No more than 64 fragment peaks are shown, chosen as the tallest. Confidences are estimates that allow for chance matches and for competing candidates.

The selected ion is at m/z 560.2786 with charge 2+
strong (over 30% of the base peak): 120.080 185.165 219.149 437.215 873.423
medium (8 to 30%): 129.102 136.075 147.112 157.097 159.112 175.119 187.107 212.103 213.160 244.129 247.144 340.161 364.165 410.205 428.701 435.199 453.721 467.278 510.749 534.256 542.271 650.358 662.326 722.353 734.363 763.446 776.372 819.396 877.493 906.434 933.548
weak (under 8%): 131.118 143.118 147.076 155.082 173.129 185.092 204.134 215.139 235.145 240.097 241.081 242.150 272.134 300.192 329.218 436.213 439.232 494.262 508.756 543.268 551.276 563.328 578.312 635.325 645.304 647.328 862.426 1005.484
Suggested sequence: VFPNQVAC(+57.02)GK
Confidence in the match: strong, 90%
Calculated monoisotopic mass: 1118.5543 Da
Intensity explained: 52%
Cleavages seen: 8 of 9
Observed mass: 1118.543 Da
Peak assignments:
mz,ion
120.080,imm. F
129.102,y1-H2O
147.112,y1
187.107,y2-NH3
204.134,y2
212.103,int(PN)
219.149,a2
247.144,b2
340.161,int(PNQ)
364.165,y3
428.701,y8-NH3^2+
435.199,y4
437.215,y8^2+
439.232,int(PNQV)
510.749,y9^2+
551.276,p-H2O^2+
645.304,y6-NH3
662.326,y6
776.372,y7
873.423,y8

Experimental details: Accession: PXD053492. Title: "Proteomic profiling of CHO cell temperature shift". Derived from Cricetulus griseus. Recorded for this sample: strain: CHO-K1 (monoclonal antibody producing); material: cells; medium: SFM-II; treatment: 37 °C (no shift). Enzyme: trypsin. Measured on Orbitrap Eclipse (HCD).